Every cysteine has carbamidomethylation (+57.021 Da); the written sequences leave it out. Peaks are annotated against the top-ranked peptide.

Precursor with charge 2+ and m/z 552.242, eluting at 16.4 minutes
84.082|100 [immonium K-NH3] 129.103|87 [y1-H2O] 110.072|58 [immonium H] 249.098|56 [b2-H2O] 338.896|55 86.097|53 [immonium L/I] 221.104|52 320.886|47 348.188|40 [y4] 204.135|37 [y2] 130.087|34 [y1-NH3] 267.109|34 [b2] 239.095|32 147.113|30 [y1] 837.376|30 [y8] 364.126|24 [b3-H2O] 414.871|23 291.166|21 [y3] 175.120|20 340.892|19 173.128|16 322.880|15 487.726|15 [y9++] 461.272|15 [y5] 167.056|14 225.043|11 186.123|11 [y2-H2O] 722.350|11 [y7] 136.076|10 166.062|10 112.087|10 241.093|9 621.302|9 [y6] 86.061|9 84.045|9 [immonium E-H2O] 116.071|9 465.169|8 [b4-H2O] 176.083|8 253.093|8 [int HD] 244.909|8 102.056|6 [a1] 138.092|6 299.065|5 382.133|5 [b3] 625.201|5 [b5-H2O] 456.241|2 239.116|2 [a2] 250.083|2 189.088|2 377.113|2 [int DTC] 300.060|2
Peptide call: EHDTCIGSGK [very strong, 99%]
Mods: only the fixed ones
Calculated mass: 1102.4713 Da
Bonds covered: 9 of 9
Residues the ladder does not order: none

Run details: The sample material stems from Arabidopsis thaliana. Recorded for this sample: strain: Col-0; material: roots; treatment: naphthyl acetic acid; dose: 5 µM; time: 3 days after treatment (17 days growth); medium: 0.3x Murashige and Skoog, 1% sucrose, liquid; extract: anti-GFP co-immunoprecipitation of crosslinked microsomes. Digestion enzyme: trypsin. Analysis was carried out on Q Exactive.